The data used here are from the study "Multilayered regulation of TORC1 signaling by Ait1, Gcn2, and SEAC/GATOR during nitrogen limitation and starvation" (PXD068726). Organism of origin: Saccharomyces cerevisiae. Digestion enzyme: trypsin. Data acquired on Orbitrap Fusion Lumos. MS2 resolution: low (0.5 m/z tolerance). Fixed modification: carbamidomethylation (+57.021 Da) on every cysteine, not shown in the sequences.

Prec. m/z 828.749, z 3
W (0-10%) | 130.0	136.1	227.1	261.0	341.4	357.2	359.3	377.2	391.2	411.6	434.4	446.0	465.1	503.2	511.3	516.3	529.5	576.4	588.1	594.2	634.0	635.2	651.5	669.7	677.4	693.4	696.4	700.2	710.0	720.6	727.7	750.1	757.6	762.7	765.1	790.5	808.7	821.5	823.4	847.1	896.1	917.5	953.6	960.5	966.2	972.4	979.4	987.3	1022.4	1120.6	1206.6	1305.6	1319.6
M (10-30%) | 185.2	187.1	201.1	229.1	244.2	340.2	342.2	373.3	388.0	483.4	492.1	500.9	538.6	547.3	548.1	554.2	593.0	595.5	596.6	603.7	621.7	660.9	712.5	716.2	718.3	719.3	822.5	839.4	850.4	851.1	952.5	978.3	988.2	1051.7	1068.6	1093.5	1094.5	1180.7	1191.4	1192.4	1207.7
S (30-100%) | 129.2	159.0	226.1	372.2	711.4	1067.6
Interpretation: KSEFTGS(+79.97)MQDLLDLQPLEPKK
Conf.: moderate
Runners-up: KSEFT(+79.97)GSMQDLLDLQPLEPKK (very weak); KS(+79.97)EFTGSMQDLLDLQPLEPKK (very weak)
The site of the modification is ambiguous.
Protein: Actin cytoskeleton-regulatory complex protein SLA1 (SLA1, P32790); Species: Saccharomyces cerevisiae
Peak identities, taking the likeliest candidate:
y3 +PKK: 372.2
y6 +PLE: 711.4
y7 +Q: 839.4
y8 +L: 952.5
y9 +D: 1067.6
y10 +L: 1180.7
b4: 492.1
b10: 1191.4
y1-H2O: 129.2
y6-H2O: 693.4
y7-H2O: 821.5
y7-NH3: 822.5
b8-H3PO4: 850.4
b9-H3PO4: 978.3
b10-H3PO4 2+: 547.3
b11-H3PO4: 1206.6
b12-H3PO4: 1319.6
b20-H3PO4 2+: 1120.6
y3 M+1: 373.3
y6 M+1: 712.5
b9-H3PO4 M+1: 979.4
y9 M+1: 1068.6
b10 M+1: 1192.4